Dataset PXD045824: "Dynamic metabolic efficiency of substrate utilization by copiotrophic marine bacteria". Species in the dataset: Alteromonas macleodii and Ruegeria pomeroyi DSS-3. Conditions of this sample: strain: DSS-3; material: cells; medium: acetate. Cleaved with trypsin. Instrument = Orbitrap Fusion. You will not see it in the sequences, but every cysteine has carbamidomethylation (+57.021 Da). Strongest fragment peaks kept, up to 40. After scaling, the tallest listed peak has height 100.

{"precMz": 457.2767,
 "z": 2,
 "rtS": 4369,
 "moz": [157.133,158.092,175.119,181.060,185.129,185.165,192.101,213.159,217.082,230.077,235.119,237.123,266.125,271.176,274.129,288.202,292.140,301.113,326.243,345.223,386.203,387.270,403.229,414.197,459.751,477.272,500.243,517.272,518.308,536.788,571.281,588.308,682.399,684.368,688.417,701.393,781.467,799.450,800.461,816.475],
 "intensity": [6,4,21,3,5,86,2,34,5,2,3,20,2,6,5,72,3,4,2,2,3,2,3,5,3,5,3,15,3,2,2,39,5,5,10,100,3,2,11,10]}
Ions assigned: internal LA-CO 157.133, y1-NH3 158.092, y1 175.119, internal LA 185.129, a2 185.165, b2 213.159, internal ND 230.077, y2-NH3 271.176, y2 288.202, internal AND 301.113, b3 326.243, y3-NH3 386.203, y3 403.229, internal LAND 414.197, y4-NH3 500.243, y4 517.272, y5-NH3 571.281, y5 588.308, y6-NH3 684.368, y6 701.393, y7 800.461
Matches:
1. LVLANDLR (0.99)
PTMs: none
Elemental formula: C40H72N12O12
Calculated mass: 912.5393 Da
Precursor error: -0.5 ppm
Bonds covered: 7 of 7
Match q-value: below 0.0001
Species: Ruegeria pomeroyi
Looks chimeric with: TYGPHQGLMVIR (3+, m/z 457.91): y3 387.270, y4 518.308, y6 688.417, y7 816.475